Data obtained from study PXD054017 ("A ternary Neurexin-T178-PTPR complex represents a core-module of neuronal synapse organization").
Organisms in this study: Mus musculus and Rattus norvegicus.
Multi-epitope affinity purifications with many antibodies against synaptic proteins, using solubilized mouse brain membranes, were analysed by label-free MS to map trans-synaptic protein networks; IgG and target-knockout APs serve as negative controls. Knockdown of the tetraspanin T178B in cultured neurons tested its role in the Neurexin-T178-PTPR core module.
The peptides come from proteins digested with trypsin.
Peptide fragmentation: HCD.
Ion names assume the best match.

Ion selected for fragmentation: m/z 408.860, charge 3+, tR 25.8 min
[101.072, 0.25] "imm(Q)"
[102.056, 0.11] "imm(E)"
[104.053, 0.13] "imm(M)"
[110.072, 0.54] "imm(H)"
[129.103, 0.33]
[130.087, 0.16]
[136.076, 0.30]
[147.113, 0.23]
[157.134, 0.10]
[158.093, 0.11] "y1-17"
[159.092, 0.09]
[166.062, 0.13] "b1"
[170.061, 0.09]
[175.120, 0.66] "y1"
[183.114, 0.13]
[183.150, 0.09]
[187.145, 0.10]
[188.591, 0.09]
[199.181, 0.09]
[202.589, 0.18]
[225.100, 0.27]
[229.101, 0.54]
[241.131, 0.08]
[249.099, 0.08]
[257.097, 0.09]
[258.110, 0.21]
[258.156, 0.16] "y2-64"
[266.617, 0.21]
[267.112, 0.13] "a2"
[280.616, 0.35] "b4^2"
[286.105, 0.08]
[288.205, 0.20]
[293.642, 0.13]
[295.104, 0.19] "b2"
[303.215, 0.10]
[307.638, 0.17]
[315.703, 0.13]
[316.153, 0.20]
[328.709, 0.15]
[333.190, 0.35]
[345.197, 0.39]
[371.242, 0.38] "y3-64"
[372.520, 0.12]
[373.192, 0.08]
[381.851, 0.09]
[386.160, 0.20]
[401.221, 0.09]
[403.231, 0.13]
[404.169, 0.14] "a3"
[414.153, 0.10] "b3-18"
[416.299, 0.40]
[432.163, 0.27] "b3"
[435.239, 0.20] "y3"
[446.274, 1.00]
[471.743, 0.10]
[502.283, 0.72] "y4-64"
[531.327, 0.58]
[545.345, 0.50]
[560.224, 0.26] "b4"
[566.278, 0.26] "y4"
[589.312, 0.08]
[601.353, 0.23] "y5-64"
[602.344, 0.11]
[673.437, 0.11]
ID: (fo)-HEHQVMLM(ox)R - 65%; or (fo)-HEHQVM(ox)LMR - 5%